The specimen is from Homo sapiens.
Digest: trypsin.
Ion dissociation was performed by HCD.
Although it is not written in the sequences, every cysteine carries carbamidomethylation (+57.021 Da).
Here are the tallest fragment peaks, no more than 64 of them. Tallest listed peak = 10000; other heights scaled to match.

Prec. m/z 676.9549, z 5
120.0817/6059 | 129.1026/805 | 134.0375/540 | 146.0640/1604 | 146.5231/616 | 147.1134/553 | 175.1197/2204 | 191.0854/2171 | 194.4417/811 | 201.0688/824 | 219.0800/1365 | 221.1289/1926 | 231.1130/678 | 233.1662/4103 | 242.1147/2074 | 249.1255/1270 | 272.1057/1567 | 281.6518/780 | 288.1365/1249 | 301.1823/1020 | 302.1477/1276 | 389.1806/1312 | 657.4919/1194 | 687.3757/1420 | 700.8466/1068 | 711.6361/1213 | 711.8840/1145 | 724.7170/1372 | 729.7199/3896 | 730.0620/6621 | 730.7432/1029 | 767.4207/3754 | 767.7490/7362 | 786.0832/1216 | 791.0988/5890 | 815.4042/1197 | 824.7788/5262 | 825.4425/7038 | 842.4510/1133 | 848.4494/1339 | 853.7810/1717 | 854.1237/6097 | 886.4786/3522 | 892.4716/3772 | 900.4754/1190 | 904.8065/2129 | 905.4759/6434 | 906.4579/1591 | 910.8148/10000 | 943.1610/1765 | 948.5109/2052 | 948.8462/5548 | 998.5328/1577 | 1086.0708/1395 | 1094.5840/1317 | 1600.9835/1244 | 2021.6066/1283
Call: MSATFIGNSTAIQELFKRISEQFTAMFRR 90%
Precursor error: +6.3 ppm | Bonds covered: 10 of 28 | Measured neutral mass: 3379.738 Da
Peaks accounted for:
120.0817/6059 imm(F) | 129.1026/805 ? | 134.0375/540 ? | 146.0640/1604 ? | 146.5231/616 ? | 147.1134/553 ? | 175.1197/2204 y1 | 191.0854/2171 a2 | 194.4417/811 ? | 201.0688/824 b2-H2O | 219.0800/1365 b2 | 221.1289/1926 ? | 231.1130/678 ? | 233.1662/4103 ? | 242.1147/2074 ? | 249.1255/1270 ? | 272.1057/1567 b3-H2O | 281.6518/780 ? | 288.1365/1249 ? | 301.1823/1020 ? | 302.1477/1276 ? | 389.1806/1312 ? | 657.4919/1194 ? | 687.3757/1420 ? | 700.8466/1068 ? | 711.6361/1213 ? | 711.8840/1145 ? | 724.7170/1372 ? | 729.7199/3896 y17³⁺ | 730.0620/6621 ? | 730.7432/1029 ? | 767.4207/3754 y18³⁺ | 767.7490/7362 y18³⁺ 13C | 786.0832/1216 ? | 791.0988/5890 y19³⁺ | 815.4042/1197 ? | 824.7788/5262 y20³⁺ | 825.4425/7038 ? | 842.4510/1133 ? | 848.4494/1339 ? | 853.7810/1717 y21³⁺ | 854.1237/6097 ? | 886.4786/3522 ? | 892.4716/3772 ? | 900.4754/1190 y14-NH3²⁺ | 904.8065/2129 ? | 905.4759/6434 ? | 906.4579/1591 ? | 910.8148/10000 y23³⁺ | 943.1610/1765 ? | 948.5109/2052 y24³⁺ | 948.8462/5548 y24³⁺ 13C | 998.5328/1577 b18²⁺ | 1086.0708/1395 ? | 1094.5840/1317 ? | 1600.9835/1244 ? | 2021.6066/1283 ?